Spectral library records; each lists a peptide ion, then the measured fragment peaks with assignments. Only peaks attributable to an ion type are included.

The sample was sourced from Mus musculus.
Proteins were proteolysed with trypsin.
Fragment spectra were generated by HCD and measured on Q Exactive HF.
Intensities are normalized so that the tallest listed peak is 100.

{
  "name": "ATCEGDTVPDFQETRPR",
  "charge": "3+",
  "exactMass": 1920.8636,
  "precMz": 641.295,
  "m_z": [145.0972,155.0816,173.0922,205.0641,233.0583,258.0905,467.2498,573.2891,622.8209,673.3478,730.8592,759.3728,814.8859,823.8909,875.3958,1128.5385,1145.5812],
  "rel": [43,30,35,12,13,24,50,97,18,62,26,100,14,34,91,18,16],
  "annotation": ["a2","b2-H2O","b2","int(TC)","int(CE)","b3-H2O","y7^2","y9^2","y10^2","y11^2","y12^2","y13^2","y14-H2O^2","y14^2","y15^2","y9-NH3","y9"]
}
Assignment confidence: firm

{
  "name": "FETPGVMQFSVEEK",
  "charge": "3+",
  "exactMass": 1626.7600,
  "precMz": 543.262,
  "m_z": [101.0716,102.0553,104.0533,120.0810,129.1024,130.0866,147.1131,155.0819,201.1239,229.1189,249.1232,254.1495,258.1444,260.1061,276.1550,277.1188,378.1667,387.1881,405.1986,504.2665,591.2981,613.3029,631.3102,738.3686,849.4032,866.4264],
  "rel": [18,12,100,62,21,14,25,9,9,7,11,12,10,8,8,10,7,10,13,7,23,17,17,34,17,8],
  "annotation": ["imm Q","imm E","imm M","imm F","y1-H2O","y1-NH3","y1","int(PG)","int(VE-CO)","int(VE)","a2","int(PGV)","y2-H2O","int(MQ)","y2","b2","b3","y3-H2O","y3","y4","y5","b6-H2O","b6","y6","y7-NH3","y7"]
}
Assignment confidence: firm

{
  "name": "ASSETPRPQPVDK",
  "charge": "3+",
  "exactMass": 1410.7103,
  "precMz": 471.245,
  "m_z": [101.0715,102.0558,129.1025,130.0863,131.0815,147.1131,159.0764,175.0717,189.0869,217.0827,226.1188,262.1405,458.2587,468.7686,519.2930,583.8127,618.3253,627.3286,670.8424,936.5352],
  "rel": [8,12,100,70,50,89,44,8,10,12,10,33,21,31,50,23,23,99,51,21],
  "annotation": ["imm Q","imm E","y1-H2O","y1-NH3","a2","y1","b2","int(SS)","int(SE-CO)","int(SE)","int(PQ)","y2","y4","y8^2","y9^2","y10^2","y11-H2O^2","y11^2","y12^2","y8"]
}
Assignment confidence: firm

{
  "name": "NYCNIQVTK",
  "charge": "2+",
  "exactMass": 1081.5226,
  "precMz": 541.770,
  "m_z": [101.0715,129.1024,130.0864,136.0758,147.1130,183.1128,201.1227,218.0596,248.1606,250.1187,278.1131,331.1451,347.2282,459.2012,475.2875,588.3727,702.4164,805.4258,968.4862],
  "rel": [17,69,45,86,54,16,17,9,17,100,17,11,19,15,22,11,25,75,9],
  "annotation": ["imm Q","y1-H2O","y1-NH3","imm Y","y1","int(VT-H2O)","int(VT)","int(CN)","y2","a2","b2","int(CNI)","y3","int(CNIQ)","y4","y5","y6","y7","y8"]
}
Assignment confidence: firm